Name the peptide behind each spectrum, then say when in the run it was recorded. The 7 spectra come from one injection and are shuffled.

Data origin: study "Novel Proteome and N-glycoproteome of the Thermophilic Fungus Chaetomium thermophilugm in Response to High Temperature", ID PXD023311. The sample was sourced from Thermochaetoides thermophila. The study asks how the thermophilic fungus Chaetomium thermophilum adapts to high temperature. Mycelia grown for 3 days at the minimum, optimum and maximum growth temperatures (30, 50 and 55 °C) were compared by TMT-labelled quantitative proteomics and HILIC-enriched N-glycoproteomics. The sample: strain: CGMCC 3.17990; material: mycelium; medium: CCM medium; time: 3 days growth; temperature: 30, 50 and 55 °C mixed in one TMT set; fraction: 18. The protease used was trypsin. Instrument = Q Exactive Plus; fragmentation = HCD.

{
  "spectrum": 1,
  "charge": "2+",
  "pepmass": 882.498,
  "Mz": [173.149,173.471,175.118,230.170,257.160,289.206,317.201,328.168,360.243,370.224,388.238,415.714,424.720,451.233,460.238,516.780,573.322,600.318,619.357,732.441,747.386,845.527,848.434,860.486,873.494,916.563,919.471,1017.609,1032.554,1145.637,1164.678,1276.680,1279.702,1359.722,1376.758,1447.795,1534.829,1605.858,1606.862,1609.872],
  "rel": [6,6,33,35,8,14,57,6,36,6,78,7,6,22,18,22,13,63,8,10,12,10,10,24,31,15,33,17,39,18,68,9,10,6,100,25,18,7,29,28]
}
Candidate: (+229.16)-SAPDFTALIMTLVR [very high, 99%]
Interpreted peaks: 175.118 y1, 619.357 y5, 732.441 y6, 845.527 y7, 916.563 y8, 1017.609 y9, 1164.678 y10, 1279.702 y11, 1376.758 y12, 1447.795 y13, 317.201 b1, 388.238 b2, 600.318 b4, 747.386 b5, 848.434 b6, 919.471 b7, 1032.554 b8, 1145.637 b9, 1276.680 b10, 257.160 y2-NH3, 370.224 b2-H2O, 1359.722 b11-H2O, 289.206 a1, 360.243 a2, 873.494 p-H2O 2+, 230.170 whole tag
Retention time: 37.6 min

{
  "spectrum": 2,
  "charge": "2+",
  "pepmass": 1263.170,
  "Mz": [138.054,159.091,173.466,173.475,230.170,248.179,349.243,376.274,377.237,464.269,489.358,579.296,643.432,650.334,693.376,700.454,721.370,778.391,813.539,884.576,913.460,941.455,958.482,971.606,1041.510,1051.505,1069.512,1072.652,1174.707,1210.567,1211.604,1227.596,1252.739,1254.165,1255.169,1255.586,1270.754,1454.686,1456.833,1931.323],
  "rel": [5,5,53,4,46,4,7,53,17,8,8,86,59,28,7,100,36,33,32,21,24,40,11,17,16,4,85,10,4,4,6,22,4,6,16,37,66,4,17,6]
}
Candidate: (+229.16)-FSDAAGYQWPTTSALGPGIK(+229.16) [very high, 99%]
Interpreted peaks: 376.274 y1, 489.358 y2, 643.432 y4, 700.454 y5, 813.539 y6, 884.576 y7, 971.606 y8, 1072.652 y9, 1270.754 y11, 1456.833 y12, 377.237 b1, 464.269 b2, 579.296 b3, 650.334 b4, 721.370 b5, 778.391 b6, 941.455 b7, 1069.512 b8, 1255.586 b9, 1252.739 y11-H2O, 1051.505 b8-H2O, 349.243 a1, 693.376 a5, 913.460 a7, 1227.596 a9, 1254.165 p-H2O 2+, 159.091 immonium W, 230.170 whole tag
Retention time: 30.5 min

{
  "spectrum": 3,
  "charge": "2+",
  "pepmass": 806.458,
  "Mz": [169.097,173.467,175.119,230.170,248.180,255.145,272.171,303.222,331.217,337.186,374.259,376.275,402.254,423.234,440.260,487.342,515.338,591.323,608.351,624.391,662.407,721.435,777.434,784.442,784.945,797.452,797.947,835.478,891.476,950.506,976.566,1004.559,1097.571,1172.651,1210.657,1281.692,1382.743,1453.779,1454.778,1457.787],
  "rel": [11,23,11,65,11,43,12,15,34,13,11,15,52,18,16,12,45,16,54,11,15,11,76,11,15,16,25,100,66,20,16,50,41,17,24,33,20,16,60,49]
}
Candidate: (+229.16)-TAIFDNIPAPAPR [very high, 99%]
Interpreted peaks: 175.119 y1, 272.171 y2, 440.260 y4, 608.351 y6, 721.435 y7, 835.478 y8, 950.506 y9, 1097.571 y10, 1210.657 y11, 1281.692 y12, 331.217 b1, 402.254 b2, 515.338 b3, 662.407 b4, 777.434 b5, 891.476 b6, 1004.559 b7, 1172.651 b9, 255.145 y2-NH3, 423.234 y4-NH3, 591.323 y6-NH3, 303.222 a1, 374.259 a2, 487.342 a3, 976.566 a7, 797.452 p-H2O 2+, 797.947 p-NH3 2+, 169.097 int(PA), 337.186 int(PAPA), 230.170 whole tag
Retention time: 24.7 min

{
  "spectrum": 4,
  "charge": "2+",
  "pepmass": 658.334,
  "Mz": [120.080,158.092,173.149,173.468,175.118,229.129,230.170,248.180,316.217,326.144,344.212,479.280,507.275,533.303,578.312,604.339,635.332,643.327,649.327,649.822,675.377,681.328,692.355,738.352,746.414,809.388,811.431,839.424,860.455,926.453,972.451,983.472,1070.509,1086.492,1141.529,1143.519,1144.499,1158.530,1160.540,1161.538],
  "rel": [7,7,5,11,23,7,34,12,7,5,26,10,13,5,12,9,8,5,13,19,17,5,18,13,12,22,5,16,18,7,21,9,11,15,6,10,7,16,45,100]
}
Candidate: (+229.16)-NYAGGFSGSAR [very high, 99%]
Interpreted peaks: 175.118 y1, 681.328 y7, 738.352 y8, 809.388 y9, 972.451 y10, 344.212 b1, 507.275 b2, 578.312 b3, 635.332 b4, 692.355 b5, 839.424 b6, 926.453 b7, 983.472 b8, 1070.509 b9, 158.092 y1-NH3, 229.129 y2-NH3, 316.217 a1, 479.280 a2, 811.431 a6, 649.327 p-H2O 2+, 649.822 p-NH3 2+, 120.080 immonium F, 230.170 whole tag
Retention time: 13.5 min

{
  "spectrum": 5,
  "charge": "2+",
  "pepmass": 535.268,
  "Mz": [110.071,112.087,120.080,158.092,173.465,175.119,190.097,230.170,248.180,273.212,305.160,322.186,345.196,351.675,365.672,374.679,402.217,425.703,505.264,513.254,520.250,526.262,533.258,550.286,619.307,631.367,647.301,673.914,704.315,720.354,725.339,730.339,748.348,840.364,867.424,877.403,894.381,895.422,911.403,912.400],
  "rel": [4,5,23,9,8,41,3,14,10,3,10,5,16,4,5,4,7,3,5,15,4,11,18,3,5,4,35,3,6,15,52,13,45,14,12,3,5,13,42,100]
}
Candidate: (+229.16)-DGMNTFR [very high, 99%]
Interpreted peaks: 175.119 y1, 322.186 y2, 725.339 y6, 345.196 b1, 402.217 b2, 533.258 b3, 647.301 b4, 748.348 b5, 895.422 b6, 158.092 y1-NH3, 305.160 y2-NH3, 520.250 y4-NH3, 730.339 b5-H2O, 877.403 b6-H2O, 505.264 a3, 619.307 a4, 720.354 a5, 867.424 a6, 526.262 p-H2O 2+, 112.087 immonium R-NH3, 120.080 immonium F, 230.170 whole tag
Retention time: 14.1 min

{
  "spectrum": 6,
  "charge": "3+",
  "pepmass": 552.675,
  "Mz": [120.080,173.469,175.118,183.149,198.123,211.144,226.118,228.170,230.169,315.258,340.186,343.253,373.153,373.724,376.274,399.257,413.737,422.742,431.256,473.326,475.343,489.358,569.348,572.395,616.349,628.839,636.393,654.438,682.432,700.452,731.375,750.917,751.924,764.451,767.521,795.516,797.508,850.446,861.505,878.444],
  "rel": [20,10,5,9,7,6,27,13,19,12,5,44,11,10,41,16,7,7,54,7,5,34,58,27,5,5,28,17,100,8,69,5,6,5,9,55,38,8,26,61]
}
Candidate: (+229.16)-IPEIIPQM(+15.99)LK(+229.16) [very high, 99%]
Interpreted peaks: 376.274 y1, 489.358 y2, 636.393 y3, 764.451 y4, 861.505 y5, 431.256 y5 2+, 343.253 b1, 569.348 b3, 682.432 b4, 795.516 b5, 572.395 y3-CH4SO, 700.452 y4-CH4SO, 797.508 y5-CH4SO, 399.257 y5-CH4SO 2+, 422.742 y5-NH3 2+, 315.258 a1, 654.438 a4, 767.521 a5, 183.149 int(IP-CO), 198.123 int(PQ-CO), 211.144 int(IP), 226.118 int(PQ), 340.186 int(PEI), 373.153 int(PQM(+15.99)), 230.169 whole tag
Retention time: 28.7 min

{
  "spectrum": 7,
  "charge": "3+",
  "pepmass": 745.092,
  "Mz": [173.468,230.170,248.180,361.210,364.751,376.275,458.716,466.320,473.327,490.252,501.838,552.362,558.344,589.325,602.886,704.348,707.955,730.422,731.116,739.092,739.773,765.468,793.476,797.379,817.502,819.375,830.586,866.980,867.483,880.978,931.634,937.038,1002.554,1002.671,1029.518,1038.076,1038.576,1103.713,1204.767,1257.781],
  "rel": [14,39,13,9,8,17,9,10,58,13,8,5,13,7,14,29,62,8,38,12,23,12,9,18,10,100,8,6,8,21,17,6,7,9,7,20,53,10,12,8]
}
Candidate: (+229.16)-MEVDDPITTATK(+229.16)PK(+229.16) [very high, 99%]
Interpreted peaks: 376.275 y1, 473.327 y2, 830.586 y3, 931.634 y4, 466.320 y4 2+, 1002.671 y5, 501.838 y5 2+, 1103.713 y6, 552.362 y6 2+, 1204.767 y7, 602.886 y7 2+, 707.955 y9 2+, 765.468 y10 2+, 937.038 y13 2+, 361.210 b1, 490.252 b2, 589.325 b3, 704.348 b4, 819.375 b5, 1029.518 b7, 880.978 b12 2+, 739.092 p-H2O 3+, 230.170 whole tag
Retention time: 19.8 min